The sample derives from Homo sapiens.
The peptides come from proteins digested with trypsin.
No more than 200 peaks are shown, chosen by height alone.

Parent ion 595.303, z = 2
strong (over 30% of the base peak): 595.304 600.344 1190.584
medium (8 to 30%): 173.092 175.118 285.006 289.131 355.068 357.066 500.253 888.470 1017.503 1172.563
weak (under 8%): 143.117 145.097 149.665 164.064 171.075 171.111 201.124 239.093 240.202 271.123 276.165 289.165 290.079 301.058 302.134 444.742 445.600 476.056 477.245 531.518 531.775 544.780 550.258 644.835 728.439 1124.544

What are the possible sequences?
{"TAEC[Carbamidomethyl]KPQVTR": "99%"}

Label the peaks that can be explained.
145.097 → a2
173.092 → b2
175.118 → y1
201.124 → internal VT
276.165 → y2
289.131 → internal C[Carbamidomethyl]K
290.079 → internal EC[Carbamidomethyl]
302.134 → b3
444.742 → y7^2+
500.253 → y8-18^2+
544.780 → y9^2+
595.304 → parent^2+
600.344 → y5
728.439 → y6
888.470 → y7
1017.503 → y8

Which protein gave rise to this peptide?
Vitronectin (VTN, P04004), residues 55 to 64.